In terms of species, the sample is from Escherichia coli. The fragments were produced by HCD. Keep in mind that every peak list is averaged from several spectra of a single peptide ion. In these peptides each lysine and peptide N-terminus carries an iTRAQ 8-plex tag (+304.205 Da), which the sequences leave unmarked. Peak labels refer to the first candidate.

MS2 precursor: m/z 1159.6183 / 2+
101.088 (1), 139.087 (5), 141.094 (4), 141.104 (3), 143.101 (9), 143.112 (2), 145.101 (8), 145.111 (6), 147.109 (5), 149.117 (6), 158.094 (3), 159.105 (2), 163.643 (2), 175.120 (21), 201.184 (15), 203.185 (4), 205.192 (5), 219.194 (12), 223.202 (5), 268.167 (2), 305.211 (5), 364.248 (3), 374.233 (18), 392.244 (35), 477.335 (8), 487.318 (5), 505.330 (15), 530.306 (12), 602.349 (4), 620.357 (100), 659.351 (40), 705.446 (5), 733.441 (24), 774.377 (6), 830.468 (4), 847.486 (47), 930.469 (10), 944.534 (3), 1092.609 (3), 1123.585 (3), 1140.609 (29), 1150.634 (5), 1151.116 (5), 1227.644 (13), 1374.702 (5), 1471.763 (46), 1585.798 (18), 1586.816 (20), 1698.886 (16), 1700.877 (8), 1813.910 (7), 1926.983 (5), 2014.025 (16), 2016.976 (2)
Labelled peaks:
b3	620.357
b5	847.486
y13	1471.763
y5	659.351
b1	392.244
y10	1140.609
b4	733.441
y1	175.120
y14 13C	1586.816
y14	1585.798
y15	1698.886
b2	505.330
y11	1227.644
y4	530.306
y8	930.469
a2	477.335
y16	1813.910
y6	774.377
b2-H2O	487.318
precursor-NH3 2+	1151.116
whole tag	305.211
y12	1374.702
a4	705.446
y17	1926.983
b3-H2O	602.349
b5-NH3	830.468
y10-NH3	1123.585
b6	944.534
y1-NH3	158.094
a1	364.248
PIG internal	268.167
Interpretation: SLDINPFSPIGVDEQQVR (99%)
Modifications: only the fixed ones | Matched intensity: 78% | Bonds covered: 13 of 17 | Species: Escherichia coli